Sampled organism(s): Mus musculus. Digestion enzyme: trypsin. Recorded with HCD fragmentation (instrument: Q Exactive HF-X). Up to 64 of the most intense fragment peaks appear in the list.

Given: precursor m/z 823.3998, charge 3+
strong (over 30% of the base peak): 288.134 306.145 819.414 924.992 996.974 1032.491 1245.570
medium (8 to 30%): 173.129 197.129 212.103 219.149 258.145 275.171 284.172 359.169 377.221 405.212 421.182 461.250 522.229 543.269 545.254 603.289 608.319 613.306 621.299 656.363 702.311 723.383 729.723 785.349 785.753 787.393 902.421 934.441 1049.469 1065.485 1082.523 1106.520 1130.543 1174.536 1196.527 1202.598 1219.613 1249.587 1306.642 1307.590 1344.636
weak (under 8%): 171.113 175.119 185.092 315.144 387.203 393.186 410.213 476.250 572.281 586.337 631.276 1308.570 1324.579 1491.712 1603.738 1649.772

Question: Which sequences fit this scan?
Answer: ASFVASGNRTDISLDDPNFWQK (confidence 0.99)

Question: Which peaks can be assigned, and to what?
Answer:
275.17: y2
461.25: y3
608.32: y4
819.41: y6
410.21: y6++
934.44: y7
1049.47: y8
1249.59: y10
996.97: y17++
1032.49: y18++
306.15: b3
405.21: b4
476.25: b5
1106.52: b11
1219.61: b12
1306.64: b13
1649.77: b16
258.15: y2-NH3
288.13: b3-H2O
387.20: b4-H2O
545.25: b11-NH3++
377.22: a4
171.11: internal VA
212.10: internal PN
315.14: internal WQ
359.17: internal PNF
Another precursor seems to contribute: DPAHTVPELIELLQKGDGNAHSK (3+), giving b4 421.18, b5 522.23, y6 613.31, b6 621.30, y8 785.35, b11 1202.60